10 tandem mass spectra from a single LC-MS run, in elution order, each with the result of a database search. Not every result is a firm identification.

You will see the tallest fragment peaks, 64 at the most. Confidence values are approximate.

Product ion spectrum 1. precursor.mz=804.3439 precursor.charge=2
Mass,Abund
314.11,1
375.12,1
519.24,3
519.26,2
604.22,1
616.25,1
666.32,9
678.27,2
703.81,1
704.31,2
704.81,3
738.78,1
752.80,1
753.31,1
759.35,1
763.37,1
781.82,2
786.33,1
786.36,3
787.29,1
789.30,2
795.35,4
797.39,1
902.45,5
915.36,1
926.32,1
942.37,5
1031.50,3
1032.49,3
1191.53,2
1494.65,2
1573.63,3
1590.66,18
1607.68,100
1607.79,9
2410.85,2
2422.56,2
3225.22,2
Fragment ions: 519.26 -> y4 | 666.32 -> y5 +F | 902.45 -> y7 +VH | 1031.50 -> y8 +E | 1191.53 -> y9 +C[+57.0215] | 703.81 -> y11++ +NT | 942.37 -> b8 | 786.36 -> y6-NH3 | 795.35 -> precursor-H2O++ | 1032.49 -> y8 13C
Likeliest peptide: [+57.0215]-GSNTC[+57.0215]EVHFENTR
How sure: likely
Precursor neutral mass: 1606.673 Da

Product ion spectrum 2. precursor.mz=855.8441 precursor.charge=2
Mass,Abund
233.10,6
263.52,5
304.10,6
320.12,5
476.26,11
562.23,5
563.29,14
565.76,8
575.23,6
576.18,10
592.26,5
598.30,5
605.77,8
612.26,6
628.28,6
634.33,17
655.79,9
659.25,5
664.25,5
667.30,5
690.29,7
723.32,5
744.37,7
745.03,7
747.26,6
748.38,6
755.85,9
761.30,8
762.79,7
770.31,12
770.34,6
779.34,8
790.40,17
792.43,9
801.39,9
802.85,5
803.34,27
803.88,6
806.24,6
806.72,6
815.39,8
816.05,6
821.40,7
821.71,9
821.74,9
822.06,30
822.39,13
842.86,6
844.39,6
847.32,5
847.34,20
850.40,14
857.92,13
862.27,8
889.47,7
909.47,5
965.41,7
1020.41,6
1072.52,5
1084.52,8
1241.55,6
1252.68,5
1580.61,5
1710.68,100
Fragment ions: 476.26 -> y4 | 563.29 -> y5 +S | 634.33 -> y6 +A | 850.40 -> y8 +SE | 690.29 -> y13++ | 770.31 -> y14++ +C[+57.0215] | 761.30 -> y14-H2O++ | 304.10 -> a3 | 847.32 -> precursor-NH3++ | 1710.68 -> precursor
Likeliest peptide: [+57.0215]-GGC[+57.0215]QDGNDSEASGPFR
How sure: unlikely
Precursor neutral mass: 1709.674 Da

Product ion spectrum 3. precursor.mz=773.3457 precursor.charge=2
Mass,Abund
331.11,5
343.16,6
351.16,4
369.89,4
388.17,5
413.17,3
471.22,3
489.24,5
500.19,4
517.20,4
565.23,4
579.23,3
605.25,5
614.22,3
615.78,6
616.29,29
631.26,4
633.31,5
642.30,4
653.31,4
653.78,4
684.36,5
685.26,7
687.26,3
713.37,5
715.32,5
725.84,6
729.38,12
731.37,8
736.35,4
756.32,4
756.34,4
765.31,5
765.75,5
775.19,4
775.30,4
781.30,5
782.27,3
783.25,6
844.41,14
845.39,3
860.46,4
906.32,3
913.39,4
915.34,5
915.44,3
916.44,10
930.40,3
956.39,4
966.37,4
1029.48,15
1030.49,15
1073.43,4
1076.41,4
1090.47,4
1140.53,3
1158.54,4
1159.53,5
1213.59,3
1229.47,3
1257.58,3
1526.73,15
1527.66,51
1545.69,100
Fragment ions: 616.29 -> y5 | 729.38 -> y6 +L | 844.41 -> y7 +D | 915.44 -> y8 +A | 1029.48 -> y9 +N | 1158.54 -> y10 +E | 1257.58 -> y11 +V | 388.17 -> b3 +QC[+57.0215]V | 517.20 -> b4 +E | 631.26 -> b5 +N | 930.40 -> b8 +ADL | 1140.53 -> y10-H2O | 500.19 -> b4-NH3 | 614.22 -> b5-NH3 | 685.26 -> b6-NH3 | 913.39 -> b8-NH3 | 1545.69 -> precursor | 343.16 -> int(VEN)
Likeliest peptide: QC[+57.0215]VENADLPE[+57.0215]GEK
How sure: unlikely
Also possible: QC[+57.0215]VENADLPEGE[+57.0215]K (unlikely)
The fragments leave the site open.
Precursor neutral mass: 1544.677 Da

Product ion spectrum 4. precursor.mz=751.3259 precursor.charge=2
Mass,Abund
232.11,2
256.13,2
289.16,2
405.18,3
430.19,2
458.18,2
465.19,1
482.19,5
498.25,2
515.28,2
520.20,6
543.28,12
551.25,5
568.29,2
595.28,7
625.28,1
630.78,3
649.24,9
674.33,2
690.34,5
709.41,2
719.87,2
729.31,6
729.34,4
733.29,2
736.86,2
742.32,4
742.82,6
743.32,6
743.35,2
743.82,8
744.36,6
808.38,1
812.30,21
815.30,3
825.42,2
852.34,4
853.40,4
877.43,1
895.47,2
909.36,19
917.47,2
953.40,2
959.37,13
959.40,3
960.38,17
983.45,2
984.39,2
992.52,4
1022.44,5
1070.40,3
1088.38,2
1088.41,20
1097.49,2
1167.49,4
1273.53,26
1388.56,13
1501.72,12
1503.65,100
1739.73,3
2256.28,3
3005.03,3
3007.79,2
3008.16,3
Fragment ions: 405.18 -> y3 +DDR | 520.20 -> y4 +D | 649.24 -> y5 +E | 812.30 -> y6 +Y | 959.37 -> y7 +F | 1088.41 -> y8 +E | 1273.53 -> y9 +K[+57.0215] | 1388.56 -> y10 +D | 543.28 -> b4 | 690.34 -> b5 +F | 853.40 -> b6 +Y | 1097.49 -> b8 +ED | 1070.40 -> y8-H2O | 515.28 -> a4 | 742.32 -> precursor-H2O++ | 742.82 -> precursor-NH3++ | 430.19 -> int(DK[+57.0215]E) | 743.32 -> precursor-NH3++ 13C | 743.82 -> precursor-NH3++ 13C2
Likeliest peptide: LDK[+57.0215]EFYEDDDR
How sure: likely
Also possible: [+57.0215]-LDKEFYEDDDR (unlikely)
The fragments leave the site open.
Precursor neutral mass: 1500.637 Da

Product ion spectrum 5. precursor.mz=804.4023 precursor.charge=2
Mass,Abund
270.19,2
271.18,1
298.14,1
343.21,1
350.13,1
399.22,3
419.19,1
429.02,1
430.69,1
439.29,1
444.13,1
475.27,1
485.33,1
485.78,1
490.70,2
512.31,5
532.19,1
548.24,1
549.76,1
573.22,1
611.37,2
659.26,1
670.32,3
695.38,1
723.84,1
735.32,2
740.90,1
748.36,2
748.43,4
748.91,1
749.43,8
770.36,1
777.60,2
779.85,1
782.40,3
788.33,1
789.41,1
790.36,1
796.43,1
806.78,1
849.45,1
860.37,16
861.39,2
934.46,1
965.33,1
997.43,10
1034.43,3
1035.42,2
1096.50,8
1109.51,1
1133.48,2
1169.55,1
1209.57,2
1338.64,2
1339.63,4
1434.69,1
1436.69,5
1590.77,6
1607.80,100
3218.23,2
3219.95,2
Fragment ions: 419.19 -> y3 +EDR | 548.24 -> y4 +E | 860.37 -> y7 +PSQ | 430.69 -> y7++ | 997.43 -> y8 +H | 1096.50 -> y9 +V | 1209.57 -> y10 +I | 1338.64 -> y11 +E | 399.22 -> b3 +[+57.0215]-LVE | 512.31 -> b4 +I | 611.37 -> b5 +V | 748.43 -> b6 +H | 659.26 -> y5-NH3 | 490.70 -> y8-NH3++ | 1607.80 -> precursor
Likeliest peptide: [+57.0215]-LVEIVHPSQEEDR
How sure: likely
Precursor neutral mass: 1606.790 Da

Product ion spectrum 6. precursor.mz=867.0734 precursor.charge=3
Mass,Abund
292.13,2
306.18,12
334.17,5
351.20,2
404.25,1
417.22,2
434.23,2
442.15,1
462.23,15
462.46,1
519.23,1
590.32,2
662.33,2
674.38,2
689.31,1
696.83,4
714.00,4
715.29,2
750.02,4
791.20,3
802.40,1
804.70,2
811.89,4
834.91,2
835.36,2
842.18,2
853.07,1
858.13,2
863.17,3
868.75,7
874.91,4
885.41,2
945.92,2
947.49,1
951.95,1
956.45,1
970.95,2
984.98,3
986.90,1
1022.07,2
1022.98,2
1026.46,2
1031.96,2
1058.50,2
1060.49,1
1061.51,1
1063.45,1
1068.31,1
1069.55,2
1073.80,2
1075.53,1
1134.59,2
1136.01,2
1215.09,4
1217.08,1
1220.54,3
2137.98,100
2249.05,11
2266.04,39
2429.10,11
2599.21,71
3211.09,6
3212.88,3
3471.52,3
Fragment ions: 404.25 -> y4 | 662.33 -> y6 +EE | 1075.53 -> y9 +EQR | 696.83 -> y12++ +STE | 874.91 -> y15++ +QEV | 956.45 -> y16++ +Y | 2137.98 -> y18 +PE | 2266.04 -> y19 +Q | 2429.10 -> y20 +Y | 334.17 -> b2 +[+57.0215]-LY | 462.23 -> b3 +Q | 1058.50 -> y9-NH3 | 1060.49 -> y18-H2O++ | 2249.05 -> y19-NH3 | 306.18 -> a2 | 434.23 -> a3 | 2599.21 -> precursor | 292.13 -> int(YQ)
Likeliest peptide: [+57.0215]-LYQPEYQEVSTEEQREEISGK
How sure: possible
Precursor neutral mass: 2598.198 Da

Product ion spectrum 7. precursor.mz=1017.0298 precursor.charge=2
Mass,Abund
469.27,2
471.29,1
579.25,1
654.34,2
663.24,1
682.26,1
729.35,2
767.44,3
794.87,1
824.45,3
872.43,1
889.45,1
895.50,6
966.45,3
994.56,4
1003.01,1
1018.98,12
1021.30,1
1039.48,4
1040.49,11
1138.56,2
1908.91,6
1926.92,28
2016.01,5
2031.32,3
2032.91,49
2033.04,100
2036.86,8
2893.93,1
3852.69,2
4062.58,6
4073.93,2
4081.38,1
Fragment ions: 1039.48 -> y9 | 1138.56 -> y10 +V | 889.45 -> y17++ | 767.44 -> b7 | 824.45 -> b8 +G | 895.50 -> b9 +A | 994.56 -> b10 +V | 2033.04 -> precursor
Likeliest peptide: [+57.0215]-VVNVANLGAVPSSQDNVHR
How sure: possible
Precursor neutral mass: 2032.045 Da

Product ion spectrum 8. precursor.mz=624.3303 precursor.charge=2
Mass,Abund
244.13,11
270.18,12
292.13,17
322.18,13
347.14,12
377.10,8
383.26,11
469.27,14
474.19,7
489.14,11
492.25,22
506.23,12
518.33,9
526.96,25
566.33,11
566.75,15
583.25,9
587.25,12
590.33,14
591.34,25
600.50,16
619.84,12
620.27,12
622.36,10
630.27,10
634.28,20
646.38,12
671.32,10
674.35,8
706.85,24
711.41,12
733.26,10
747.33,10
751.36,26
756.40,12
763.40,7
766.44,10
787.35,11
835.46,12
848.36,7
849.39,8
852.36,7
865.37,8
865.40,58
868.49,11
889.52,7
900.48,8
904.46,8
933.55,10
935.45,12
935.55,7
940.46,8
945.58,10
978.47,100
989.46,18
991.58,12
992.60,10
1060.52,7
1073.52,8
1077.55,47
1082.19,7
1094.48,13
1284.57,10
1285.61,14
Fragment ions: 492.25 -> y4 | 591.34 -> y5 +V | 751.36 -> y6 +C[+57.0215] | 865.40 -> y7 +N | 978.47 -> y8 +L | 1077.55 -> y9 +V | 270.18 -> b2 +[+57.0215]-LV | 383.26 -> b3 +L | 756.40 -> b6 +NC[+57.0215]V | 848.36 -> y7-NH3 | 1060.52 -> y9-NH3
Likeliest peptide: [+57.0215]-LVLNC[+57.0215]VGPYR
How sure: probable
Modified residues: carbamidomethylation on the N-terminus and carbamidomethylation on C5; Cleavages seen: 6 of 9; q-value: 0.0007; Precursor neutral mass: 1246.646 Da; Order not fixed by the main ion series: G7-R10

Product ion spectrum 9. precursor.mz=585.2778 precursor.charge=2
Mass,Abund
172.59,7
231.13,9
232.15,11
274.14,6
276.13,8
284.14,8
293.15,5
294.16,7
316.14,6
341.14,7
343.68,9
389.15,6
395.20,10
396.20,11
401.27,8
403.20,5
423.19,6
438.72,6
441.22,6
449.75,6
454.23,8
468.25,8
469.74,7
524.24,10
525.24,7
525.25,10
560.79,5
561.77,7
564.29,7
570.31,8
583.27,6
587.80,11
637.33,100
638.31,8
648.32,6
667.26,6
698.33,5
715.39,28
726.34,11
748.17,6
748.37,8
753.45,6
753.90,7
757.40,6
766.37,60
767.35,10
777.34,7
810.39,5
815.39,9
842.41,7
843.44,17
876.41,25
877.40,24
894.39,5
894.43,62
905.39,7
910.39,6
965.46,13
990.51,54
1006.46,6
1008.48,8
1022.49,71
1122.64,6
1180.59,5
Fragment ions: 395.20 -> y3 +YGR | 524.24 -> y4 +E | 637.33 -> y5 +I | 766.37 -> y6 +E | 894.43 -> y7 +Q | 965.46 -> y8 +A | 1022.49 -> y9 +G | 276.13 -> b3 +FGA | 748.37 -> y6-H2O | 876.41 -> y7-H2O | 877.40 -> y7-NH3 | 438.72 -> y7-H2O++
Likeliest peptide: FGAQEIEYGR
How sure: confident
Modified residues: none; Cleavages seen: 7 of 9; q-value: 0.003; Precursor neutral mass: 1168.541 Da; Termini: one end was not made by the enzyme; Order not fixed by the main ion series: Y8-R10

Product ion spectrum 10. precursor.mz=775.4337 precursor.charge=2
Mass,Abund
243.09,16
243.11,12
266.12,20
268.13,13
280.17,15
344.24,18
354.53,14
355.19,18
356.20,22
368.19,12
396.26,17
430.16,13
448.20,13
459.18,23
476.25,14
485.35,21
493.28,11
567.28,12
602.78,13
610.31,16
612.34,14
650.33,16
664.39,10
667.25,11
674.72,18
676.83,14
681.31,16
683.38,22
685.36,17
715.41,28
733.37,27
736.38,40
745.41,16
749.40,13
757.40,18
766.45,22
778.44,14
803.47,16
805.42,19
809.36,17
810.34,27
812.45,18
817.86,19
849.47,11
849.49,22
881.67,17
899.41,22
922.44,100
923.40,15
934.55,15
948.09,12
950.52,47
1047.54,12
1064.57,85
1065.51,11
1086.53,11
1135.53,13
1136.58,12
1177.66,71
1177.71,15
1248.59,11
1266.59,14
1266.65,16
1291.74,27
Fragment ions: 736.38 -> y6 | 849.49 -> y7 +L | 950.52 -> y8 +T | 1064.57 -> y9 +N | 1177.66 -> y10 +I | 1047.54 -> y9-NH3 | 355.19 -> b3-H2O | 683.38 -> b6-H2O | 476.25 -> int(NTLF)
Likeliest peptide: [+57.0215]-TTLINTLFNTNLK
How sure: unlikely
Precursor neutral mass: 1548.853 Da

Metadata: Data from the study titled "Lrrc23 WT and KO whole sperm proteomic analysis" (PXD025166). The origin of the sample is Mus musculus. Experimental condition: material: sperm; genotype: wild type; extract: urea lysate, trypsin digest. Enzymatic digestion was performed using trypsin. Instrument = timsTOF Pro.